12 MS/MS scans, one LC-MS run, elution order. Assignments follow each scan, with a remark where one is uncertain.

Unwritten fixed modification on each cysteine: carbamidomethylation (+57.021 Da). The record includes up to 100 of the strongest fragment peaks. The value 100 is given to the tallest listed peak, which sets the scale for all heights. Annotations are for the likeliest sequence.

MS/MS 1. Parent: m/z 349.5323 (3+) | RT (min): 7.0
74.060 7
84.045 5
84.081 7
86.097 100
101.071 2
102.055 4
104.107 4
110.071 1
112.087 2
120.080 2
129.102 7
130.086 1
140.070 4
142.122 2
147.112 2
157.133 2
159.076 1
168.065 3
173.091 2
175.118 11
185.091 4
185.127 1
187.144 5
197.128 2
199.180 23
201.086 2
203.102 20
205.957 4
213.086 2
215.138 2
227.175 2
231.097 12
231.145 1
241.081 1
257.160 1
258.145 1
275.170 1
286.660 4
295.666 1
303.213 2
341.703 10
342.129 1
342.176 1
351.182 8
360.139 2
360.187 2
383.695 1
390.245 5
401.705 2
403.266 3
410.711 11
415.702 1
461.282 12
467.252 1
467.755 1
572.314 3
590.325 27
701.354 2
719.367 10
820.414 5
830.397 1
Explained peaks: 175.118 y1 +R, 303.213 y2 +K, 390.245 y3 +S, 461.282 y4 +A, 231.145 y4 2+, 590.325 y5 +E, 295.666 y5 2+, 719.367 y6 +E, 360.187 y6 2+, 820.414 y7 +T, 410.711 y7 2+, 467.252 y8 2+ +I, 227.175 b2 +LI, 572.314 y5-H2O, 286.660 y5-H2O 2+, 701.354 y6-H2O, 351.182 y6-H2O 2+, 401.705 y7-H2O 2+, 199.180 a2, 159.076 internal-AS, 173.091 internal-EA-CO, 187.144 internal-IT-CO, 197.128 internal-IT-H2O, 201.086 internal-EA, 203.102 internal-TE-CO, 213.086 internal-TE-H2O, 215.138 internal-IT, 231.097 internal-TE, 342.129 internal-TEE-H2O, 360.139 internal-TEE, 74.060 imm T, 84.045 imm E-H2O, 84.081 imm K-NH3, 86.097 imm L/I, 102.055 imm E, 112.087 imm R-NH3, 467.755 y8 2+ M+1
Top candidate: LITEEASKR (0.99)
Molecular formula: C44H79N13O16
Calculated mass: 1045.5768 Da
Species: Mus musculus
Residues the ladder does not order: none

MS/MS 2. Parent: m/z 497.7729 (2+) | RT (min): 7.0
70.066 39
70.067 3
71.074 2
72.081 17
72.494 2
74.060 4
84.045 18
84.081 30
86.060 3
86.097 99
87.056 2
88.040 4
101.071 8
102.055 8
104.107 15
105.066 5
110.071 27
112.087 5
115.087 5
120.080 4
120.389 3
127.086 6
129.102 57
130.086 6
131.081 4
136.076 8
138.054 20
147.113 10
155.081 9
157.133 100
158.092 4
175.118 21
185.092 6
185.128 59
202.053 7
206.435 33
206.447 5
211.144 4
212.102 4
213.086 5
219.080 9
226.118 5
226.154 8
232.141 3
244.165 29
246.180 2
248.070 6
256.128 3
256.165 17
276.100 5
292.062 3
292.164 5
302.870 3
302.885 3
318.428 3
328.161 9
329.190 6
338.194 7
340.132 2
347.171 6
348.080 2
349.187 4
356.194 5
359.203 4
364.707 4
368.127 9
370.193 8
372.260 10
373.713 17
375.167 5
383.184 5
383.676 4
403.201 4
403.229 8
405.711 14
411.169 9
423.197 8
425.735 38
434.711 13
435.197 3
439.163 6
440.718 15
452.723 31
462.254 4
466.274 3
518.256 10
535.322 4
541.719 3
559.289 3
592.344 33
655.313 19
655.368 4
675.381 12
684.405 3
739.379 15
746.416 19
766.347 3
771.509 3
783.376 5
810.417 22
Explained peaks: 147.113 y1 +K, 244.165 y2 +P, 372.260 y3 +K, 535.322 y4 +Y, 592.344 y5 +G, 739.379 y6 +M[Oxidation], 370.193 y6 2+, 810.417 y7 +A, 405.711 y7 2+, 462.254 y8 2+ +L, 185.128 b2 +AL, 256.165 b3 +A, 403.201 b4 +M[Oxidation], 129.102 y1-H2O, 130.086 y1-NH3, 226.154 y2-H2O, 675.381 y6-CH4SO, 338.194 y6-CH4SO 2+, 746.416 y7-CH4SO, 373.713 y7-CH4SO 2+, 559.289 b6-CH4SO, 157.133 a2, 219.080 internal-AM[Oxidation], 276.100 internal-AM[Oxidation]G, 292.164 internal-YK, 349.187 internal-GYK, 368.127 internal-M[Oxidation]GY, 439.163 internal-AM[Oxidation]GY, 70.066 imm P, 84.081 imm K-NH3, 86.097 imm L/I, 136.076 imm Y
Top candidate: ALAM[Oxidation]GYKPK (0.99)
Molecular formula: C45H75N11O12S
Calculated mass: 993.5317 Da
Species: Mus musculus
Residues the ladder does not order: none

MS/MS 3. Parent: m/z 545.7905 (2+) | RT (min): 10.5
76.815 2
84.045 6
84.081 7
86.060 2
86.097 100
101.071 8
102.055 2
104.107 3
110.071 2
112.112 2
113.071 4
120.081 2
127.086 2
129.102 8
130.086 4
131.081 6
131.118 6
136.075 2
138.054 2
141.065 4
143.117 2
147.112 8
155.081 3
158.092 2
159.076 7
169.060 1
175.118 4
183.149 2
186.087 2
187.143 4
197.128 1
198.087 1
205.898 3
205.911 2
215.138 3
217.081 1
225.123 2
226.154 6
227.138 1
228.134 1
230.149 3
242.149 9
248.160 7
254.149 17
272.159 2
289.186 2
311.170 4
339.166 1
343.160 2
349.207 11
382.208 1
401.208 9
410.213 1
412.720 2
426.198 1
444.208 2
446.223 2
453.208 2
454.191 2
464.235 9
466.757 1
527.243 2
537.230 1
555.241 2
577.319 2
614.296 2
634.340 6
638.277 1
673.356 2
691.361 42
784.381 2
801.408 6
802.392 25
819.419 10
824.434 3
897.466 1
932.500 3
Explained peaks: 147.112 y1 +K, 248.160 y2 +T, 349.207 y3 +T, 464.235 y4 +D, 577.319 y5 +L, 634.340 y6 +G, 691.361 y7 +G, 819.419 y8 +Q, 410.213 y8 2+, 932.500 y9 +I, 466.757 y9 2+, 159.076 b2 +GT, 272.159 b3 +I, 129.102 y1-H2O, 130.086 y1-NH3, 230.149 y2-H2O, 446.223 y4-H2O, 673.356 y7-H2O, 801.408 y8-H2O, 802.392 y8-NH3, 401.208 y8-H2O 2+, 141.065 b2-H2O, 254.149 b3-H2O, 382.208 b4-H2O, 131.081 a2, 158.092 internal-QG-CO, 186.087 internal-QG, 187.143 internal-TI-CO, 197.128 internal-TI-H2O, 215.138 internal-TI, 217.081 internal-DT, 228.134 internal-GGL, 242.149 internal-IQ, 343.160 internal-GGLD, 84.045 imm Q-NH3, 84.081 imm K-NH3, 86.097 imm L/I, 101.071 imm Q
Top candidate: GTIQGGLDTTK (0.99)
Molecular formula: C45H79N13O18
Calculated mass: 1089.5666 Da
Species: Mus musculus
Residues the ladder does not order: G1-T2

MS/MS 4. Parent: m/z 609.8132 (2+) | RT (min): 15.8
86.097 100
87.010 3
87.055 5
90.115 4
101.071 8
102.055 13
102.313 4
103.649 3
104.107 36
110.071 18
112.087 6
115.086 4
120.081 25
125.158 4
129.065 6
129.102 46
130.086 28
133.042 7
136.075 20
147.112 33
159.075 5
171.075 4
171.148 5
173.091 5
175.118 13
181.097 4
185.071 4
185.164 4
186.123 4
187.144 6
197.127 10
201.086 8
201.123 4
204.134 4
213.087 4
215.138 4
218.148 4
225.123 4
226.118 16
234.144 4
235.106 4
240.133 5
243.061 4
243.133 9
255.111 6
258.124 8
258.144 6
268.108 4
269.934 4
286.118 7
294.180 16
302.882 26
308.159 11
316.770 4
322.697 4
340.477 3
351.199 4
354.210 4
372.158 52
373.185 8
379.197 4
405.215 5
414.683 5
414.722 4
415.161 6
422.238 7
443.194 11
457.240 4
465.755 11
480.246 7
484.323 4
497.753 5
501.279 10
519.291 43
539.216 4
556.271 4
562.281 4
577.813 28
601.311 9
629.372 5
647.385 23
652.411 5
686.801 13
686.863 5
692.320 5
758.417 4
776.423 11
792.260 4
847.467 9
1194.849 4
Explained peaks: 147.112 y1 +K, 294.180 y2 +F, 422.238 y3 +Q, 519.291 y4 +P, 647.385 y5 +K, 776.423 y6 +E, 847.467 y7 +A, 497.753 y8 2+ +M[Oxidation], 225.123 b2 +[Gln->pyro-Glu]-QL, 372.158 b3 +M[Oxidation], 443.194 b4 +A, 129.102 y1-H2O, 130.086 y1-NH3, 405.215 y3-NH3, 501.279 y4-H2O, 758.417 y6-H2O, 465.755 y8-CH4SO 2+, 308.159 b3-CH4SO, 379.197 b4-CH4SO, 197.127 a2, 577.813 p-CH4SO 2+, 173.091 internal-AE-CO, 201.086 internal-AE, 226.118 internal-PQ, 240.133 internal-EK-H2O, 258.144 internal-EK, 354.210 internal-KPQ, 373.185 internal-PQF, 86.097 imm L/I, 101.071 imm Q, 102.055 imm E, 120.081 imm F
Top candidate: [Gln->pyro-Glu]-QLM[Oxidation]AEKPQFK (0.99)
Molecular formula: C55H87N13O16S
Calculated mass: 1217.6114 Da
Species: Mus musculus
Residues the ladder does not order: Q1-L2

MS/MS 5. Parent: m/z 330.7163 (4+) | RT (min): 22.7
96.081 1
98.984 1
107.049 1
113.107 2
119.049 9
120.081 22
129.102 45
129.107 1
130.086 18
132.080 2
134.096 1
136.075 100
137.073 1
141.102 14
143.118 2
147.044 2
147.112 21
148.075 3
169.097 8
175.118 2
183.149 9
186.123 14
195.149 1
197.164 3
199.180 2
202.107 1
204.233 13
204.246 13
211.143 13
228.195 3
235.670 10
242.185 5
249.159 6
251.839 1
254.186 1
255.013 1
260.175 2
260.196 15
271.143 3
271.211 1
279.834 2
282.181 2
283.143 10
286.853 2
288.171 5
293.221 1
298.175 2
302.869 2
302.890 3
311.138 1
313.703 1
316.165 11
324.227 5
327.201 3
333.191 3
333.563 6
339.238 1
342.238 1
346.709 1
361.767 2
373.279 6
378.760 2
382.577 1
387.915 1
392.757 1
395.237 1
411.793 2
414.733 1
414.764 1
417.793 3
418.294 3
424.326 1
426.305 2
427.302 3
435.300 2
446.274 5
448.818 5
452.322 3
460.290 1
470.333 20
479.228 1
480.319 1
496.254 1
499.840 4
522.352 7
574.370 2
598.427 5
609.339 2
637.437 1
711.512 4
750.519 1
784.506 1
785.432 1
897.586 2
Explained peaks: no ion series assigned
Top candidate: no confident match

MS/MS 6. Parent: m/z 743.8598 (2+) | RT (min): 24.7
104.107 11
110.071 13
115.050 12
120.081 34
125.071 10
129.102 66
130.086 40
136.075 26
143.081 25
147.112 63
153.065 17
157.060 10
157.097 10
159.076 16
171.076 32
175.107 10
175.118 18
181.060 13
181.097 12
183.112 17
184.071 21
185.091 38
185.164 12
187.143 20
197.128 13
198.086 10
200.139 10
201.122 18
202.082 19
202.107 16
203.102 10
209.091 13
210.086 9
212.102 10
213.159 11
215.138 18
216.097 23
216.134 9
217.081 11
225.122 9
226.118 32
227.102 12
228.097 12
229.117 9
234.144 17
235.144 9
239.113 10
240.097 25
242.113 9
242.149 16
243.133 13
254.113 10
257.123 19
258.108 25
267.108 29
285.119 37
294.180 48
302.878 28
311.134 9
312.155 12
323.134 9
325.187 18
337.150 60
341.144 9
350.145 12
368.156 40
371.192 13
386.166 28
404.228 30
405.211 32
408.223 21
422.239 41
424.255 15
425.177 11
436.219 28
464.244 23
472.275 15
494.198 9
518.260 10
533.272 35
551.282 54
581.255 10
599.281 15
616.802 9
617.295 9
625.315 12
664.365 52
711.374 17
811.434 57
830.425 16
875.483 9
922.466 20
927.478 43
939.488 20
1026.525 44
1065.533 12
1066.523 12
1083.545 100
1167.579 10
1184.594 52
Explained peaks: 147.112 y1 +K, 294.180 y2 +F, 422.239 y3 +Q, 551.282 y4 +E, 664.365 y5 +L, 811.434 y6 +F, 939.488 y7 +Q, 1026.525 y8 +S, 1083.545 y9 +G, 1184.594 y10 +T, 115.050 b2 +GG, 202.082 b3 +S, 129.102 y1-H2O, 130.086 y1-NH3, 404.228 y3-H2O, 405.211 y3-NH3, 533.272 y4-H2O, 922.466 y7-NH3, 1065.533 y9-H2O, 1066.523 y9-NH3, 184.071 b3-H2O, 285.119 b4-H2O, 386.166 b5-H2O, 371.192 internal-LEQ, 518.260 internal-QFLE, 120.081 imm F
Top candidate: GGSTTGSQFLEQFK (0.99)
Molecular formula: C65H99N17O23
Calculated mass: 1485.7100 Da
Residues the ladder does not order: none

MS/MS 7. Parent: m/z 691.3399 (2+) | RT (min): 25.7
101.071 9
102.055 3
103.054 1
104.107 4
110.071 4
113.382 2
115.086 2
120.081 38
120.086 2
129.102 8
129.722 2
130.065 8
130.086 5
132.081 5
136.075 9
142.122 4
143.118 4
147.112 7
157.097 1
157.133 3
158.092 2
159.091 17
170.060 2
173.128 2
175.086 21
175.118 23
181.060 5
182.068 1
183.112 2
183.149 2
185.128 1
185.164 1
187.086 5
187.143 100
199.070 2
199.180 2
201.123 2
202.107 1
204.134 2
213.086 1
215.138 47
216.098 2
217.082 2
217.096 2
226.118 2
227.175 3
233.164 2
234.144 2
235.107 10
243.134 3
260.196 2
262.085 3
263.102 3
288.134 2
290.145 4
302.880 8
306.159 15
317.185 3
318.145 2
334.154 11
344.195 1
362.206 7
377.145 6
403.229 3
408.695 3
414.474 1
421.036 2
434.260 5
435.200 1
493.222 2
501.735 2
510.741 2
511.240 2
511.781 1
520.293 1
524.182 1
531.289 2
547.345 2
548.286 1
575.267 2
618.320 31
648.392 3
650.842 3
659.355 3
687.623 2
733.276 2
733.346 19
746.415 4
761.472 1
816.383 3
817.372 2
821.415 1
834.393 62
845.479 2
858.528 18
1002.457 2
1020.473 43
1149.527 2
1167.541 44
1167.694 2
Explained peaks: 175.118 y1 +R, 290.145 y2 +D, 403.229 y3 +L, 531.289 y4 +Q, 618.320 y5 +S, 733.346 y6 +D, 834.393 y7 +T, 1020.473 y8 +W, 510.741 y8 2+, 1167.541 y9 +F, 215.138 b2 +TI, 362.206 b3 +F, 548.286 b4 +W, 158.092 y1-NH3, 816.383 y7-H2O, 817.372 y7-NH3, 408.695 y7-H2O 2+, 1002.457 y8-H2O, 501.735 y8-H2O 2+, 1149.527 y9-H2O, 575.267 y9-H2O 2+, 344.195 b3-H2O, 187.143 a2, 520.293 a4, 199.070 internal-TD-H2O, 216.098 internal-SQ, 217.082 internal-TD, 288.134 internal-WT, 306.159 internal-FW-CO, 334.154 internal-FW, 435.200 internal-FWT, 101.071 imm Q, 120.081 imm F, 159.091 imm W, 511.240 y8 2+ M+1
Top candidate: TIFWTDSQLDR (0.99)
Molecular formula: C62H92N16O20
Calculated mass: 1380.6674 Da
Species: Mus musculus
Residues the ladder does not order: T1-I2

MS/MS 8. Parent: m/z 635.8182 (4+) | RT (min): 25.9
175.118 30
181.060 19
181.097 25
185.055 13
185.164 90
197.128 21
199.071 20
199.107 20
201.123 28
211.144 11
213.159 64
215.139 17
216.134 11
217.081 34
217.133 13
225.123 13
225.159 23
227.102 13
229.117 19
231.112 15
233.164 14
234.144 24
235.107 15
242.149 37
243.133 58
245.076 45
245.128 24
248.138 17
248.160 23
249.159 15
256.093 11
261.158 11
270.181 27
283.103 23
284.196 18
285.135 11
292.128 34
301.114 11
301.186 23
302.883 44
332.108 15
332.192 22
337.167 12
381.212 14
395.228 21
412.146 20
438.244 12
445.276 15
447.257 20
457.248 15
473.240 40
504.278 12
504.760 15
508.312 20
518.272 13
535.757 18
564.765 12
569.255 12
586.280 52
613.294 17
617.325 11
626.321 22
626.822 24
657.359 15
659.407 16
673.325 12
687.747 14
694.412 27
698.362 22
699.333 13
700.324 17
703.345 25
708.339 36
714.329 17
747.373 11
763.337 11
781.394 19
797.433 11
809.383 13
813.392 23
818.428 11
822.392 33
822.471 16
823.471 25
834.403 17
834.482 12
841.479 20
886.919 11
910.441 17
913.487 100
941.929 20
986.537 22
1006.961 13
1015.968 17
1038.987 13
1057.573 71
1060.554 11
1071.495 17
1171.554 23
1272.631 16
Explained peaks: 234.144 y2 +SK, 381.212 y3 +F, 518.272 y4 +H, 703.345 y6 +NA, 913.487 y8 +PL, 457.248 y8 2+, 1060.554 y9 +F, 941.929 y16 2+, 270.181 b3 +VAV, 216.134 y2-H2O, 1272.631 y11-CH4SO, 1006.961 y17-NH3 2+, 910.441 b16-H2O 2+
Top candidate: VAVIQFSEDSKM[Oxidation]EFPLNAHFSK (0.90)
Molecular formula: C115H174N28O35S
Calculated mass: 2539.2417 Da
Species: Mus musculus
Residues the ladder does not order: V1-V3, I4-F6, S7-E13, P15-L16, N17-A18, S21-K22

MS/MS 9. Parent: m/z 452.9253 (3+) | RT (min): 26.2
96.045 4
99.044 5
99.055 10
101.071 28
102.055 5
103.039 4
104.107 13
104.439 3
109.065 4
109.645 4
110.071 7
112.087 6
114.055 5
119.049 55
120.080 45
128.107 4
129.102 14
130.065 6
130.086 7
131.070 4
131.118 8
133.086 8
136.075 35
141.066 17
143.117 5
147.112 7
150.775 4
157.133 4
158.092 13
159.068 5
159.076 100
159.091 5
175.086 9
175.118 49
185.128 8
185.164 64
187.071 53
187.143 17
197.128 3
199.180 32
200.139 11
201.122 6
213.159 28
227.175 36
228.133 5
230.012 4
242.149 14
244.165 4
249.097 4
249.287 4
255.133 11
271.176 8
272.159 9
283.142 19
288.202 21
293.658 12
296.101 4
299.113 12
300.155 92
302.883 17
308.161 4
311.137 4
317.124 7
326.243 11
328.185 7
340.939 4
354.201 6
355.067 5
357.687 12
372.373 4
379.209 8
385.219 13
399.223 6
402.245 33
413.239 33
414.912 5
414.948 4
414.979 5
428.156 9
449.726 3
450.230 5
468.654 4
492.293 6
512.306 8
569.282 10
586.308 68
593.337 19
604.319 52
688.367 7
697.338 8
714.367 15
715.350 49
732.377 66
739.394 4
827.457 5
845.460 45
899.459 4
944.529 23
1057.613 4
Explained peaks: no ion series assigned
Top candidate: unassigned

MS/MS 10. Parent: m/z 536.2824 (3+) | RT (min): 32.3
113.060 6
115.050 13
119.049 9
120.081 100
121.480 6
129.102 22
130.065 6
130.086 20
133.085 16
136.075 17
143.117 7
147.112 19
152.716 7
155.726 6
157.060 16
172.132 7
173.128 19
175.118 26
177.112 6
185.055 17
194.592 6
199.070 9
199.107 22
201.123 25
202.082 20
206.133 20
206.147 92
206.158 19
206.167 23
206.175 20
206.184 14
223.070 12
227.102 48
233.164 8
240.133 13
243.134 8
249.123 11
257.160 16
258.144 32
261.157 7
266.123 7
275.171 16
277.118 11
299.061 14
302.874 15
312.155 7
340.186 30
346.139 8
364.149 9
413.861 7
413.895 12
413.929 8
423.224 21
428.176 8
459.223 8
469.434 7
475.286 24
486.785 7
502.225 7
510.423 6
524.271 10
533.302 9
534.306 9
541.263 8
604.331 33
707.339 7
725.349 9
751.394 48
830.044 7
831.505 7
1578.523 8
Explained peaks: 147.112 y1 +K, 275.171 y2 +Q, 475.286 y4 +SI, 604.331 y5 +E, 751.394 y6 +F, 202.082 b2 +SN, 428.176 b4 +PE, 541.263 b5 +L, 129.102 y1-H2O, 130.086 y1-NH3, 257.160 y2-H2O, 258.144 y2-NH3, 185.055 b2-NH3, 725.349 b7-H2O, 340.186 internal-PEL, 346.139 internal-FES-H2O, 364.149 internal-FES, 120.081 imm F
Top candidate: SNPELTTLFESIQK (0.99)
Molecular formula: C71H115N17O25
Calculated mass: 1605.8250 Da
Species: Mus musculus
Residues the ladder does not order: S1-N2, P3-E4, T6-L8, S11-I12

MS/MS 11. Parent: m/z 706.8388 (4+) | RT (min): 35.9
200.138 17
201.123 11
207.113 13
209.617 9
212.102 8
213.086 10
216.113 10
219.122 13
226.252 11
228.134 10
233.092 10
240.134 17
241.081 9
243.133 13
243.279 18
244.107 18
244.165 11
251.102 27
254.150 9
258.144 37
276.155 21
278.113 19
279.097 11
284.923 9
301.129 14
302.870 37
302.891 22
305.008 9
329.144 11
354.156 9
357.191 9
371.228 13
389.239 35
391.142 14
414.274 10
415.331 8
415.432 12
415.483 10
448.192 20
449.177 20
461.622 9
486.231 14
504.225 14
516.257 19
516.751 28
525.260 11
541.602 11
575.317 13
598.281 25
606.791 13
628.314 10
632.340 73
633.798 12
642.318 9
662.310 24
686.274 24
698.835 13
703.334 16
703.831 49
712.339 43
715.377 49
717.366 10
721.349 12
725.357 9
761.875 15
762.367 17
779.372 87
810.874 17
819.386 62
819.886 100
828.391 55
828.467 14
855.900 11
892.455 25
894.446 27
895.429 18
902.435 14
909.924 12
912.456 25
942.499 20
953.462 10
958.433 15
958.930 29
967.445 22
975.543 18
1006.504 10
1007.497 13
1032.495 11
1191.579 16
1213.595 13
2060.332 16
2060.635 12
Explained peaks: 276.155 y2 +EK, 389.239 y3 +L, 575.317 y4 +W, 632.340 y5 +G, 779.372 y6 +M[Oxidation], 892.455 y7 +I, 1006.504 y8 +N, 329.144 b3 +QEA, 912.456 b8, 525.260 b9 2+ +H, 606.791 b10 2+ +Y, 642.318 b11 2+ +A, 721.349 b13 2+ +GT, 828.391 b15 2+ +VD, 909.924 b16 2+ +Y, 258.144 y2-H2O, 371.228 y3-H2O, 715.377 y6-CH4SO, 942.499 y8-CH4SO, 241.081 b2-NH3, 448.192 b4-H2O, 449.177 b4-NH3, 894.446 b8-H2O, 895.429 b8-NH3, 1032.495 b9-NH3, 516.257 b9-H2O 2+, 516.751 b9-NH3 2+, 598.281 b10-NH3 2+, 633.798 b11-NH3 2+, 662.310 b12-NH3 2+, 712.339 b13-H2O 2+, 761.875 b14-H2O 2+, 762.367 b14-NH3 2+, 819.386 b15-H2O 2+, 819.886 b15-NH3 2+, 958.433 b17-NH3 2+, 200.138 internal-NI-CO, 201.123 internal-SL, 216.113 internal-GW-CO, 228.134 internal-NI, 243.133 internal-LE, 244.107 internal-GW, 251.102 internal-DY-CO, 278.113 internal-YN, 279.097 internal-DY, 301.129 internal-HY, 357.191 internal-GWL, 391.142 internal-M[Oxidation]GW, 486.231 internal-GWLE, 504.225 internal-IM[Oxidation]GW, 958.930 b17-NH3 2+ M+1
Top candidate: QEAHFSLVHYAGTVDYNIM[Oxidation]GWLEK (0.99)
Molecular formula: C129H186N32O38S
Calculated mass: 2823.3327 Da
Species: Mus musculus
Residues the ladder does not order: Q1-A3, H4-V8, G12-T13, V14-D15, E23-K24

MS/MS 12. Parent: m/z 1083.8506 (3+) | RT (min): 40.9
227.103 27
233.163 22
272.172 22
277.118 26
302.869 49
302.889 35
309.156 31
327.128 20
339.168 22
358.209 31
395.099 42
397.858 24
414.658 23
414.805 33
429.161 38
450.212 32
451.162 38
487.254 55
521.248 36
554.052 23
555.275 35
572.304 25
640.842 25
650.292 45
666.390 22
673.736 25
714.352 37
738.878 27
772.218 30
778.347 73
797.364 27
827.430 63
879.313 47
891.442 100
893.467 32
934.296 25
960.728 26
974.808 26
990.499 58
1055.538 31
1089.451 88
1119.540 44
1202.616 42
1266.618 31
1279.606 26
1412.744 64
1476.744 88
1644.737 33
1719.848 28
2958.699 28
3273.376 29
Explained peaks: 450.212 y3 +M[Oxidation]QR, 521.248 y4 +A, 650.292 y5 +E, 778.347 y6 +Q, 891.442 y7 +I, 990.499 y8 +V, 1119.540 y9 +E, 1266.618 y10 +F, 1476.744 y12 +PL, 738.878 y12 2+, 1719.848 y14 +DQ, 714.352 y6-CH4SO, 827.430 y7-CH4SO, 1055.538 y9-CH4SO, 1202.616 y10-CH4SO, 1412.744 y12-CH4SO, 358.209 internal-PLF, 429.161 internal-PTDD, 487.254 internal-PLFE, 555.275 internal-PAGTLD
Top candidate: MYPTDDSAPLPAGTLDQPLFEVIQEAM[Oxidation]QR (0.90)
Molecular formula: C142H221N35O48S2
Calculated mass: 3248.5370 Da
Species: Mus musculus
Residues the ladder does not order: M1-L15, D16-Q17, P18-L19, M27-R29

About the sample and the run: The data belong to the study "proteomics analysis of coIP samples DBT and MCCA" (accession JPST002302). Organism of origin: Mus musculus. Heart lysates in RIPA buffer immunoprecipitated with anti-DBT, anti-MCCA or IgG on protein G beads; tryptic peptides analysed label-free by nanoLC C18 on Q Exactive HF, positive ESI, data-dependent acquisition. enzyme=trypsin. Fragmentation technique: HCD.